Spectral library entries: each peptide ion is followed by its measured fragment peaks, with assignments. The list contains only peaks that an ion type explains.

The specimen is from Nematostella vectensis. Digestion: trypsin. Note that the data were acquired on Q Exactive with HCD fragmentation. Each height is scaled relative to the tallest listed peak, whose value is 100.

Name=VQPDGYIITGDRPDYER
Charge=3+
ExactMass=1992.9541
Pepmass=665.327
* 175.119 -> 14 y1
* 185.092 -> 2 PD-CO internal
* 199.181 -> 2 II-CO internal
* 211.107 -> 14 b2-NH3
* 213.087 -> 4 PD internal
* 227.175 -> 4 II internal
* 228.134 -> 23 b2
* 270.108 -> 4 PDG internal
* 418.206 -> 5 y6(2+)
* 433.170 -> 6 PDGY internal
* 467.225 -> 17 y3
* 546.255 -> 4 PDGYI internal
* 554.753 -> 4 y9(2+)
* 589.617 -> 6 y15(3+)
* 611.297 -> 9 y10(2+)
* 667.840 -> 8 y11(2+)
* 679.302 -> 4 y5
* 777.881 -> 41 y13(2+)
* 874.909 -> 4 y15-H2O(2+)
* 883.920 -> 100 y15(2+)
Posterior probability: 99%